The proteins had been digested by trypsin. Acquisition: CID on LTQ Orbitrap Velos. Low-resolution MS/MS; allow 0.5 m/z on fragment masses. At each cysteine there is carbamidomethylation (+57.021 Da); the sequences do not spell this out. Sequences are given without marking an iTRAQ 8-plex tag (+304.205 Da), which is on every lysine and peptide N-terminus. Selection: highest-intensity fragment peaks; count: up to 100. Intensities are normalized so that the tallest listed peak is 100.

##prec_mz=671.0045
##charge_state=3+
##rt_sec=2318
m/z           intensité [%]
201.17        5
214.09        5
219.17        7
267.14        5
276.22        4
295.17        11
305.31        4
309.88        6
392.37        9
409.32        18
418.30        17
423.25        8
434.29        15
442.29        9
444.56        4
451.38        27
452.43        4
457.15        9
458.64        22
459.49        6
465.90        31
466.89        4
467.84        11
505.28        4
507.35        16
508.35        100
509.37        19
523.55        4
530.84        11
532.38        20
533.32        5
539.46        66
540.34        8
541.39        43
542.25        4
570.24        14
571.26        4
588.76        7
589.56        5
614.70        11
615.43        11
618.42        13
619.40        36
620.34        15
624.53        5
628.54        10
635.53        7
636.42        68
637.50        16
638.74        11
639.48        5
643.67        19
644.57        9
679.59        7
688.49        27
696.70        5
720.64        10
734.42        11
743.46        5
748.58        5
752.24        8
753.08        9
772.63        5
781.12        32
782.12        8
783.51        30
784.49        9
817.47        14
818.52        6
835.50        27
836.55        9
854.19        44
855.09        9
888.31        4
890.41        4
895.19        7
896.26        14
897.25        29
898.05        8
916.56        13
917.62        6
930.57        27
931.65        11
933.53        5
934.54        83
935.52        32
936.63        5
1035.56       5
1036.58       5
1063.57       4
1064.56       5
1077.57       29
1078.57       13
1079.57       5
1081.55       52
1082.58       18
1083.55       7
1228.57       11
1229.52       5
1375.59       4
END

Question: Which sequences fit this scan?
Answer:
  EADNTVM[Oxidation]FM[Oxidation]QGK | 99%

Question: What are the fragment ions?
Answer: 451.38 (y(1)), 508.35 (y(2)), 636.42 (y(3)), 783.51 (y(4)), 392.37 (y(4)(2+)), 930.57 (y(5)), 465.90 (y(5)(2+)), 1077.57 (y(6)), 539.46 (y(6)(2+)), 588.76 (y(7)(2+)), 639.48 (y(8)(2+)), 434.29 (b(1)), 505.28 (b(2)), 734.42 (b(4)), 835.50 (b(5)), 418.30 (b(5)(2+)), 934.54 (b(6)), 467.84 (b(6)(2+)), 1081.55 (b(7)), 541.39 (b(7)(2+)), 1228.57 (b(8)), 614.70 (b(8)(2+)), 1375.59 (b(9)), 688.49 (b(9)(2+)), 781.12 (b(11)(2+)), 618.42 (y(3)-18), 619.40 (y(3)-17), 817.47 (b(5)-18), 916.56 (b(6)-18), 1063.57 (b(7)-18), 1064.56 (b(7)-17), 532.38 (b(7)-18(2+)), 743.46 (b(10)-18(2+)), 452.43 (y(1) M+1), 509.37 (y(2) M+1), 637.50 (y(3) M+1), 784.49 (y(4) M+1), 836.55 (b(5) M+1), 917.62 (b(6)-18 M+1), 931.65 (y(5) M+1), 935.52 (b(6) M+1), 1078.57 (y(6) M+1), 1082.58 (b(7) M+1), 1229.52 (b(8) M+1)